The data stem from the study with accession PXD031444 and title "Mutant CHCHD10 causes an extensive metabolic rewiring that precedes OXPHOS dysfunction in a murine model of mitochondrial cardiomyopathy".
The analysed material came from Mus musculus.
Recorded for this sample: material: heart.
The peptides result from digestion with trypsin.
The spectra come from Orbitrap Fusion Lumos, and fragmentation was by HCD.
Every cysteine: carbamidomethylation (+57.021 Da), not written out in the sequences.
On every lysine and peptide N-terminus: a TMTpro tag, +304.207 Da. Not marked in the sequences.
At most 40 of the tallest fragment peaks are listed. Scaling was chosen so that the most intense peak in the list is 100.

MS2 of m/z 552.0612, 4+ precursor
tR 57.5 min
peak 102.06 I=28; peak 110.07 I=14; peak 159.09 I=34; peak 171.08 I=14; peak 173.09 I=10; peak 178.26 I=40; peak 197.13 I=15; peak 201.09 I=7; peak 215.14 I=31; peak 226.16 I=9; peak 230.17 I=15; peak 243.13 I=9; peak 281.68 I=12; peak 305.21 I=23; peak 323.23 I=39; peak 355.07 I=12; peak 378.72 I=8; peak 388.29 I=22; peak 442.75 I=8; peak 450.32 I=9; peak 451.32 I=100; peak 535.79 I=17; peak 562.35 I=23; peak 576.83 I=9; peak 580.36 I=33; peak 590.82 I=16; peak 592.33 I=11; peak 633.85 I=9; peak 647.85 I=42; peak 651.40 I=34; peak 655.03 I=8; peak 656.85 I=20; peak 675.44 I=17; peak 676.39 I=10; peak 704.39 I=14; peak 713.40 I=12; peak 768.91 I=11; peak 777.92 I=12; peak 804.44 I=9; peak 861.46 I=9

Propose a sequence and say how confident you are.
ELWQSIHNLEAEK - high, 99%

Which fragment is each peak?
E immonium 102.06
H immonium 110.07
W immonium 159.09
EA-CO internal 173.09
EA internal 201.09
LE-CO internal 215.14
y1++ 226.16
LE internal 243.13
y2-H2O++ 281.68
intact tag 305.21
y1 451.32
y2-H2O 562.35
y2 580.36
b7-H2O++ 590.82
b8-H2O++ 647.85
y3 651.40
b8++ 656.85
b9-H2O++ 704.39
b9++ 713.40
b10-H2O++ 768.91
b10++ 777.92
b11-H2O++ 804.44

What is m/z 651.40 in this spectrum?
Ion: y3. m/z: 651.40. Corresponds to the last 3 residues (AEK), charge 1+.

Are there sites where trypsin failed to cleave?
Count: 0.